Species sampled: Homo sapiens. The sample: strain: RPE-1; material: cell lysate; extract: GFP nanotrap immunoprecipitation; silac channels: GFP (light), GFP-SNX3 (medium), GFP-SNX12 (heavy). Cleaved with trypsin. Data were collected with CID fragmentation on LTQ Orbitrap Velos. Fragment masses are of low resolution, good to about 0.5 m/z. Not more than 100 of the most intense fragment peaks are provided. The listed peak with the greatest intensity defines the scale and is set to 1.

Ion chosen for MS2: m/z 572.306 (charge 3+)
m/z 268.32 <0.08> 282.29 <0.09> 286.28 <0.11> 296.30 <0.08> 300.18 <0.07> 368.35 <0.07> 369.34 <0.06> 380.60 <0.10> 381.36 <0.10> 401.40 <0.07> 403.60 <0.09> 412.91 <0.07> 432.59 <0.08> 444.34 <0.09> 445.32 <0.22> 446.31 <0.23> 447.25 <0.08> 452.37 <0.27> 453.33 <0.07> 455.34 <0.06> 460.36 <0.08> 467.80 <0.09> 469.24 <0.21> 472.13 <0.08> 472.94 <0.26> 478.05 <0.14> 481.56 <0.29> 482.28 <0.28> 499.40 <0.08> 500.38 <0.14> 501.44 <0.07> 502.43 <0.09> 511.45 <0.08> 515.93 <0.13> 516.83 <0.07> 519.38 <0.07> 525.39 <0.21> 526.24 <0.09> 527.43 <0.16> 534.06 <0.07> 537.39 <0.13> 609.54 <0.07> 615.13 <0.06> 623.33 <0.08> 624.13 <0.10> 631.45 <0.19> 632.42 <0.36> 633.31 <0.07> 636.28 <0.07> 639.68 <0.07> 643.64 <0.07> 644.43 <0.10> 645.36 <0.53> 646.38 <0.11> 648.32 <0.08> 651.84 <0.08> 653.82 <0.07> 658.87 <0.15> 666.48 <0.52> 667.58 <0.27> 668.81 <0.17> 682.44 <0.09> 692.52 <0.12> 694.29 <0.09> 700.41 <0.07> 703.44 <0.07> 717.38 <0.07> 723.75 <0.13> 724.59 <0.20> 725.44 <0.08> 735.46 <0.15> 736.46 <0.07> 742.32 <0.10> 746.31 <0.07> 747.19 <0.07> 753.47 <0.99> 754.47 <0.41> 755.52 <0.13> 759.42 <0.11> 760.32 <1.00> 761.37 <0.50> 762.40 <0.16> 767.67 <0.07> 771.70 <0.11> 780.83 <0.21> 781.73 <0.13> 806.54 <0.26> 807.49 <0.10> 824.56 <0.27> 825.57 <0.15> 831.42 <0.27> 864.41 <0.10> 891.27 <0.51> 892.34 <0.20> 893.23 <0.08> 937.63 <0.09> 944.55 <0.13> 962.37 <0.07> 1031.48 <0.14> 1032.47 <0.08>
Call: R(+10)MFEGEMASLTAILK(+8)
Certainty: very high
Alternative assignments: -
Modifications: a heavy SILAC label on R1 and a heavy SILAC label on K15
Calculated mass: 1713.8913 Da
Backbone bonds with an ion: 9 of 14
Protein's organism: Homo sapiens
Neutral mass: 1713.896 Da
Peak assignments:
m/z 268.32: y2
m/z 381.36: y3
m/z 412.91: y8^2+
m/z 445.32: b3
m/z 446.31: b7^2+
m/z 452.37: y4
m/z 453.33: y4 isotope
m/z 525.39: b9^2+
m/z 632.42: b11^2+
m/z 666.48: y6
m/z 667.58: y6 isotope
m/z 724.59: b13^2+
m/z 742.32: b6-H2O
m/z 753.47: y7
m/z 754.47: y7 isotope
m/z 760.32: b6
m/z 761.37: b6 isotope
m/z 780.83: b14^2+
m/z 824.56: y8
m/z 825.57: y8 isotope
m/z 891.27: b7
m/z 892.34: b7 isotope
m/z 962.37: b8
m/z 1031.48: b9-H2O